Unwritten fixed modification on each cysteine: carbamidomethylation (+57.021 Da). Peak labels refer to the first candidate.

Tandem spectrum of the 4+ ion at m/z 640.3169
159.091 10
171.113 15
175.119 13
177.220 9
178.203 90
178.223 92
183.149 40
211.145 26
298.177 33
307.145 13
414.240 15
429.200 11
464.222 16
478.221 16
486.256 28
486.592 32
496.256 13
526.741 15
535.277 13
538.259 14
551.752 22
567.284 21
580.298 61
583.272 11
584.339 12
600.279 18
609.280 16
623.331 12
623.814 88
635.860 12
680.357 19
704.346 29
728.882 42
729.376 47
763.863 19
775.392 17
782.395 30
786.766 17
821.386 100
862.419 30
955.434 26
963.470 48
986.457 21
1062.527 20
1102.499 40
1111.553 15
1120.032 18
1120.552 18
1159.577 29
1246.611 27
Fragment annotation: 175.119 (y1); 496.256 (y4); 567.284 (y5); 704.346 (y6); 775.392 (y7); 862.419 (y8); 963.470 (y9); 1062.527 (y10); 1159.577 (y11); 580.298 (y11^2); 1246.611 (y12); 623.814 (y12^2); 680.357 (y13^2); 728.882 (y14^2); 486.256 (y14^3); 535.277 (y15^3); 464.222 (b4); 955.434 (b8); 478.221 (b8^2); 1102.499 (b9); 551.752 (b9^2); 600.279 (b10^2); 609.280 (b5-18); 183.149 (int. PI-28); 211.145 (int. PI); 298.177 (int. PIS); 486.592 (y14^3+i)
Likeliest peptide: (pyro)-QSHKYQAEFPISPVTSAHAGTYR (confident)
Mods: cyclisation to pyroglutamate on the N-terminus
Formula: C115H168N32O35
Calculated monoisotopic mass: 2557.2350 Da
Precursor mass error: +1.4 ppm
Matched intensity: 56%
Bonds covered: 14 of 22
Observed mass: 2557.238 Da
Order not shown by the fragments: Q1-K4, Y5-E8, G20-Y22

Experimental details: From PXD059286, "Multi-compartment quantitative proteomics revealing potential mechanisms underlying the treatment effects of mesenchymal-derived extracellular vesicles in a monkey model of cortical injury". The sample was obtained from Macaca mulatta. Conditions of this sample: material: depleted plasma; health: cortical injury of primary motor cortex; time: 14 days after injury (before second infusion). The digest was prepared with trypsin. Instrument used: Orbitrap Fusion Lumos. Fragmentation used: HCD.